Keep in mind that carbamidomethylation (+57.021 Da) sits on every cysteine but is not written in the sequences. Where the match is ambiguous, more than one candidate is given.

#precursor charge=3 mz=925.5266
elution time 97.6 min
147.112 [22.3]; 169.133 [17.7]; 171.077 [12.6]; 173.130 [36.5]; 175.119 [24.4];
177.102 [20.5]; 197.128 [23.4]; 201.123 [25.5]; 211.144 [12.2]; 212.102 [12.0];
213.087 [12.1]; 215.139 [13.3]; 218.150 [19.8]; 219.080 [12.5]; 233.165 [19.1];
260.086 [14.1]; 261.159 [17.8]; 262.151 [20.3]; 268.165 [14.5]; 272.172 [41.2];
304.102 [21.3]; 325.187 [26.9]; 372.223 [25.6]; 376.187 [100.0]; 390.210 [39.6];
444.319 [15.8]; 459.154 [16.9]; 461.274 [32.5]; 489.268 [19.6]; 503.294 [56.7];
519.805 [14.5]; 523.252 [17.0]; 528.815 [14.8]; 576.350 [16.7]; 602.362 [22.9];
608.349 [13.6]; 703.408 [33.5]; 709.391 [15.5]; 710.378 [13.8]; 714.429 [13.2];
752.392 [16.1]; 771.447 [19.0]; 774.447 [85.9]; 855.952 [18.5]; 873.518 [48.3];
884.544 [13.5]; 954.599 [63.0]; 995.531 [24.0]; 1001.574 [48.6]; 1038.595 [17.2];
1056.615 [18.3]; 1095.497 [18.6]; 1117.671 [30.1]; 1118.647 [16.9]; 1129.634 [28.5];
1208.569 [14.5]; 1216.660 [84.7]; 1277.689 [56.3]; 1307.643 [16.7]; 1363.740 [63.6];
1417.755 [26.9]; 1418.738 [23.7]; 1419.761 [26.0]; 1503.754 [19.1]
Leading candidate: RIAYPLGLATLGATVCYPVQSVIIAK
Probability: 0.90
Molecular formula: C128H212N32O34S; Explained intensity: 23%; Backbone bonds with an ion: 10 of 25; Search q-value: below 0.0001
Fragment matches: {"147.112": "y1", "201.123": "y2-NH3", "218.150": "y2", "268.165": "internal PLG", "325.187": "internal PVQ", "444.319": "y4", "519.805": "b10-H2O 2+", "528.815": "b10 2+", "576.350": "b11-H2O 2+", "714.429": "b6", "771.447": "b7", "884.544": "b8", "954.599": "y9", "1038.595": "b10-H2O", "1056.615": "b10", "1117.671": "y10", "1277.689": "y11"}
Likely co-fragmented peptide: LFDIFSQQVATVIQSR/2 at m/z 926.50, with y1 175.119, b2 261.159, y2 262.151, b3 376.187, y3 390.210, b4 489.268, y4 503.294, y5 602.362, y6 703.408, y7 774.447, y8 873.518, y9 1001.574, y10 1129.634, y11 1216.660, y12 1363.740

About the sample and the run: This sample is of Bos taurus origin. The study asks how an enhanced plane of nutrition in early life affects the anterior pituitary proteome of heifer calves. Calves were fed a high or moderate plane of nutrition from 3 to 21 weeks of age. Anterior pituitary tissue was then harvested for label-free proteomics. Experimental condition: material: anterior pituitary; time: 21 weeks of age. Proteins were proteolysed with trypsin. Spectra from Q Exactive HF, fragmentation method HCD.